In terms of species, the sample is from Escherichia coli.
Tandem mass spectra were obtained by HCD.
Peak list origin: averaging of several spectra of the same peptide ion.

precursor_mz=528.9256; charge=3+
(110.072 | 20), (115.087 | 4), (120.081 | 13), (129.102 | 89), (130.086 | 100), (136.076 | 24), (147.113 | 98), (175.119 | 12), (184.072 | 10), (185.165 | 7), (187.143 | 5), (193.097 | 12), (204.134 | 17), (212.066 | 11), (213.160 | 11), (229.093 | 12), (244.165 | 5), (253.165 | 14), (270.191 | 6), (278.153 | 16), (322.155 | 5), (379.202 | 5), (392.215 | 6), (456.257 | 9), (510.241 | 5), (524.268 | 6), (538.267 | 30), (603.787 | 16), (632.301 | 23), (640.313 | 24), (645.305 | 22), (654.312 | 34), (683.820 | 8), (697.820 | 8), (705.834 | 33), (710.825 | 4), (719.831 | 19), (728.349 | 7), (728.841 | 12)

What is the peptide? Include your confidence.
IRGENGRYEMTMK [0.99]

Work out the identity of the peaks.
y1-H2O (129.102), y1-NH3 (130.086), Imm-Y (136.076), y1 (147.113), b2-NH3 (253.165), b2 (270.191), y2 (278.153), y3 (379.202), b7^2 (392.215), b4 (456.257), y4 (510.241), b9^2 (538.267), b10^2 (603.787), b11-H2O^2 (645.305), b11^2 (654.312), b12-H2O^2 (710.825), b12^2 (719.831)

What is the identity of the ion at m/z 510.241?
The signal at m/z 510.241 corresponds to y4, namely the last 4 residues (MTMK), charge 1+.